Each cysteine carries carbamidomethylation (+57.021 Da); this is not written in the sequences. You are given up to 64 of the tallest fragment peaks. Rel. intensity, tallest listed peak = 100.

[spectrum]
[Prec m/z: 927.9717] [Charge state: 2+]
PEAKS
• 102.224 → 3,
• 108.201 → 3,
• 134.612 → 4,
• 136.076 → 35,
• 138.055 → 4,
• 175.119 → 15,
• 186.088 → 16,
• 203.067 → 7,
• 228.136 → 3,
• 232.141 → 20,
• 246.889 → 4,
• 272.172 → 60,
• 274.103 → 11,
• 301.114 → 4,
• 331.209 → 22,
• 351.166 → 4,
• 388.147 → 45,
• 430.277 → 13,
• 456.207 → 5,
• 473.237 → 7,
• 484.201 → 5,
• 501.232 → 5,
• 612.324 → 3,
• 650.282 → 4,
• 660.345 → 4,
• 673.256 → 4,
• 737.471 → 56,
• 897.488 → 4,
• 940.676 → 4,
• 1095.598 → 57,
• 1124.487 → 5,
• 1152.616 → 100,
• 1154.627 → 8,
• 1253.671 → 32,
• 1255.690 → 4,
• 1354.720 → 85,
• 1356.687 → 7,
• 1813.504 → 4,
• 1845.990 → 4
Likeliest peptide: SDANITTGPTCPPIVVGR (very strong)
Error: -0.9 ppm
Matched intensity: 74%
Bonds covered: 13 of 17
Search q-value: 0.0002
From protein: Uncharacterized protein (Tb09.160.5170, Q38EN4)
Location: 52-69
Precursor neutral mass: 1853.929 Da
Ion assignments:
y1+ 175.119
int. AN 186.088
b2+ 203.067
int. NI 228.136
y2+ 232.141
b3+ 274.103
int. DAN 301.114
y3+ 331.209
b4+ 388.147
y4+ 430.277
a5+ 473.237
b5-NH3+ 484.201
b5+ 501.232
y7+ 737.471
y8+ 897.488
y10+ 1095.598
y11+ 1152.616
y12+ 1253.671
y13+ 1354.720

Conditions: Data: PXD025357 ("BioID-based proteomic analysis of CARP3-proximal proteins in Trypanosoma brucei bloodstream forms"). This sample is of Trypanosoma brucei origin. The sample: material: cells; time: bloodstream form. Enzyme used for proteolysis: trypsin. Note that the instrument was Q Exactive. Charge deconvolution was applied to those fragments whose charge was readable.